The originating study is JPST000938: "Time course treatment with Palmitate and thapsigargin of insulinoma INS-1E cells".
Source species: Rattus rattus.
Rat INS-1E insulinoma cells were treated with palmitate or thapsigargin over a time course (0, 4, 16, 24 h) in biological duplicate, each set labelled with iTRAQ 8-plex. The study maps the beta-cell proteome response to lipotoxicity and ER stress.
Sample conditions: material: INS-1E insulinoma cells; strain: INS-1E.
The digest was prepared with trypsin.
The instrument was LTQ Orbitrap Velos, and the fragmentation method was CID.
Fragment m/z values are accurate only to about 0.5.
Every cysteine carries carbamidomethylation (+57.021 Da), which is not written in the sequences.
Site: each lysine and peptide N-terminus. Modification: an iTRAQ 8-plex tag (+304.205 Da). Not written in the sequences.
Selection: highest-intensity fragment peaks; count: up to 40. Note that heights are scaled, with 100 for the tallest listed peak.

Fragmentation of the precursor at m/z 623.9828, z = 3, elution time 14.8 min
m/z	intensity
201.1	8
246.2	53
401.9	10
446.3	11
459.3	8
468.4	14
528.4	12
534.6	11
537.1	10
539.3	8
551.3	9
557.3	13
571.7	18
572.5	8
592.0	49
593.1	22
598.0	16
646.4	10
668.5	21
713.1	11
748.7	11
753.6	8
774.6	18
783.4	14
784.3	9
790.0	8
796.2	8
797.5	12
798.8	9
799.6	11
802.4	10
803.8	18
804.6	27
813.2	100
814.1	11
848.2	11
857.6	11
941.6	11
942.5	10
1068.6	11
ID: YAEERDRAEAEAR
Match confidence: very high, 99%
Close rivals: none close
PTMs: only the fixed ones
Monoisotopic mass: 1868.9284 Da
Mass error: -1.0 ppm
Bond coverage: 9 of 12
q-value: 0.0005
Precursor neutral mass: 1868.927 Da
Residues the ladder does not order: Y1-A2, A8-E9, A12-R13
Peak labels: 246.2 y2; 446.3 y4; 646.4 y6; 802.4 y7; 459.3 y8++; 539.3 b2; 668.5 b3; 797.5 b4; 1068.6 b6; 713.1 b9++; 748.7 b10++; 813.2 b11++; 557.3 y5-H2O; 528.4 y9-H2O++; 401.9 y7++ or y10+++; 468.4 b1 or y12+++